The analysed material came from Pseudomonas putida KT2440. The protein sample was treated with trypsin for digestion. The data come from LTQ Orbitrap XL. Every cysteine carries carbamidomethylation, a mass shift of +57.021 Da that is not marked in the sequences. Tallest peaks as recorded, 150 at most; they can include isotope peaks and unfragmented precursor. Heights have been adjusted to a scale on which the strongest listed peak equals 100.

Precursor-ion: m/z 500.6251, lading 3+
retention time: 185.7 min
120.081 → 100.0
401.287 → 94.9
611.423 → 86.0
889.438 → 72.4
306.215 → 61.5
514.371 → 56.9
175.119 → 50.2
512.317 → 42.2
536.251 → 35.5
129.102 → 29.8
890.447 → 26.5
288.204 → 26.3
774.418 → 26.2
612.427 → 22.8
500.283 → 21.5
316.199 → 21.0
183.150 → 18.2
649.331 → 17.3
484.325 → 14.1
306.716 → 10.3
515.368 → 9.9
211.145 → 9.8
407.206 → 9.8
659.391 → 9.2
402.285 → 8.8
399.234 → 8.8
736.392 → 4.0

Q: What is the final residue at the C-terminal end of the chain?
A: That is arginine (R).

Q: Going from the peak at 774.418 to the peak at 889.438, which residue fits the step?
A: The gap is 115.020, which matches aspartate (D), residue mass 115.027.

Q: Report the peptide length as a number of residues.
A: 12 residues.

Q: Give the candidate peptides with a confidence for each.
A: LRELFDDPLLIR - 0.99

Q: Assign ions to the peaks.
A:
- 175.119: y1 +R
- 288.204: y2 +I
- 401.287: y3 +L
- 514.371: y4 +L
- 611.423: y5 +P
- 306.215: y5^2+
- 399.234: b3 +LRE
- 512.317: b4 +L
- 659.391: b5 +F
- 774.418: b6 +D
- 889.438: b7 +D
- 484.325: a4
- 183.150: internal PL-CO
- 211.145: internal PL
- 120.081: immonium F
- 306.716: y5^2+ isotope
- 612.427: y5 isotope
- 890.447: b7 isotope